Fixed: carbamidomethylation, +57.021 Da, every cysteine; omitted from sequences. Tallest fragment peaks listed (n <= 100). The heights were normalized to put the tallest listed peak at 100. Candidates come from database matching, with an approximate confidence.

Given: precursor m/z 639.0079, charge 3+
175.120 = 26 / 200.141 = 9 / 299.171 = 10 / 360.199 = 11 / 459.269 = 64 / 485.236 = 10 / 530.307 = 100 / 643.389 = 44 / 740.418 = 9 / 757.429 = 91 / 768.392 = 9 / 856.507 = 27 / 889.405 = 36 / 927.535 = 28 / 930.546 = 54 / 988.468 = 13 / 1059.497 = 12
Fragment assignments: 175.120 (y1+), 299.171 (internal-LGQ), 360.199 (y3+), 459.269 (y4+), 485.236 (b5+), 530.307 (y5+), 643.389 (y6+), 740.418 (y7-NH3+), 757.429 (y7+), 856.507 (y8+), 889.405 (b8+), 927.535 (y9+), 988.468 (b9+), 1059.497 (b10+)
Interpretation: ADLGQFEQVAVNLAVNAR [very high]
Mods: none | Chemical formula: C83H135N25O27 | Precursor error: +3.1 ppm | Matched intensity: 87% | Backbone bonds with an ion: 10 of 17 | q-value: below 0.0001 | Measured neutral mass: 1914.002 Da

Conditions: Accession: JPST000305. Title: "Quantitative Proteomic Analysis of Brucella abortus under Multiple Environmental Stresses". The sample was sourced from Brucella abortus. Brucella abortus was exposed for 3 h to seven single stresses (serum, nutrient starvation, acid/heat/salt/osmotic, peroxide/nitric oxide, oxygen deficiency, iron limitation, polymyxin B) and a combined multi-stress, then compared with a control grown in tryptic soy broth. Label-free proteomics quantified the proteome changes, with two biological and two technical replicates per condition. Recorded for this sample: strain: 104-M; material: cells. Cleavage enzyme: trypsin. Tandem mass spectra were obtained on Q Exactive.